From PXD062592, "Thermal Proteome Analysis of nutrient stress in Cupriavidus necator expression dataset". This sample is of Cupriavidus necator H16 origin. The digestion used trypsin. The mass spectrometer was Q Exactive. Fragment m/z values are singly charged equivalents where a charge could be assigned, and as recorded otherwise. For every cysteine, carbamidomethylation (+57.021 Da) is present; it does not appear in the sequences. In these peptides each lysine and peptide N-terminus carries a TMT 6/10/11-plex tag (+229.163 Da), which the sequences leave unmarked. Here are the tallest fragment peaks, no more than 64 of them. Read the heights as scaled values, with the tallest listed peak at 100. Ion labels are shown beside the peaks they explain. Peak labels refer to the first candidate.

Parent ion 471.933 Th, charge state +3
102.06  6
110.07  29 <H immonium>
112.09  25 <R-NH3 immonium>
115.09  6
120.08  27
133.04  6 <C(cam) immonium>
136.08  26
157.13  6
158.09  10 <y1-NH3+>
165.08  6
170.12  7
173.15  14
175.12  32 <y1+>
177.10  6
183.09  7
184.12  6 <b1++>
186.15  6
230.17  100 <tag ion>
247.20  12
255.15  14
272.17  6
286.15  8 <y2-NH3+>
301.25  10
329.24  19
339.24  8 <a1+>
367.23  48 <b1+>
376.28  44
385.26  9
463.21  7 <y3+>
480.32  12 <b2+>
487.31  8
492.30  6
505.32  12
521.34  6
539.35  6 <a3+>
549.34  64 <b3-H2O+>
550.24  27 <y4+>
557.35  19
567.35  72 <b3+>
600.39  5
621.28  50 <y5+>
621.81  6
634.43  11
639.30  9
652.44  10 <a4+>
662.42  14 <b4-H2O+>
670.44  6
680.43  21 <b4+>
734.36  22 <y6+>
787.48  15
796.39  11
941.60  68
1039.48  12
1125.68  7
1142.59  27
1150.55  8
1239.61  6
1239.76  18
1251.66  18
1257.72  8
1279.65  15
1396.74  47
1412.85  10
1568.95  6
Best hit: HLSLLASCQR
Estimated confidence: secure, 99%
Mods: only the fixed ones
Theoretical neutral mass: 1412.7761 Da
Matched intensity: 49%
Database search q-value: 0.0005
Source protein: Zinc-carboxypeptidase (H16_A1107, Q0KCM3)
Species: Cupriavidus necator
Precursor neutral mass: 1412.777 Da